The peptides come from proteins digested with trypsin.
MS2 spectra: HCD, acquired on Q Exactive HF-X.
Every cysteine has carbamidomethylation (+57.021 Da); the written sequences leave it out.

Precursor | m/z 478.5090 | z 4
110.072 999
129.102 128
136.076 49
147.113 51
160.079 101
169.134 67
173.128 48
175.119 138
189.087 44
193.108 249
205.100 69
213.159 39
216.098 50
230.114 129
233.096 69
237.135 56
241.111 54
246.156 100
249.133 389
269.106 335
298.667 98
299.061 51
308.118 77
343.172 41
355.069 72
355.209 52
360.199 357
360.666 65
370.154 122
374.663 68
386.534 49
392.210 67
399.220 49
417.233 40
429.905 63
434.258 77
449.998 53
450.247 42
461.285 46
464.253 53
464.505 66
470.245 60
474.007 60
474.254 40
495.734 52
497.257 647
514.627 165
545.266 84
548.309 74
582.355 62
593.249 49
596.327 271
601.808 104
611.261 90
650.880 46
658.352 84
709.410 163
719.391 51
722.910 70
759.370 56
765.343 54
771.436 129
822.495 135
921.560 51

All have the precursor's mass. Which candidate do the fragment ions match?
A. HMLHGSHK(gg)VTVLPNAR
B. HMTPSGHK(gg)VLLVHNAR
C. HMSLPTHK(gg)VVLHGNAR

B; HMTPSGHK(gg)VLLVHNAR. For the b and y ions, the match counts are 5 for A, 27 for B and 5 for C.

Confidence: 0.99
Peak identities:
110.072 → immonium H
175.119 → y(1)
205.100 → internal MT-CO
213.159 → internal VL
233.096 → internal MT
237.135 → internal VH
241.111 → a(2)
246.156 → y(2)
249.133 → y(4)^2
269.106 → b(2)
298.667 → y(5)^2
343.172 → y(3)-NH3
355.209 → y(6)^2
360.199 → y(3)
370.154 → b(3)
374.663 → b(7)^2
434.258 → y(10)^3
461.285 → y(8)^2
474.007 → prec-H2O^4
474.254 → prec-NH3^4
495.734 → b(8)^2
497.257 → y(4)
514.627 → y(13)^3
545.266 → b(9)^2
548.309 → y(14)^3
582.355 → y(9)^2
593.249 → b(6)-H2O
596.327 → y(5)
601.808 → b(10)^2
611.261 → b(6)
650.880 → y(10)^2
658.352 → b(11)^2
709.410 → y(6)
722.910 → y(12)^2
771.436 → y(13)^2
822.495 → y(7)
921.560 → y(8)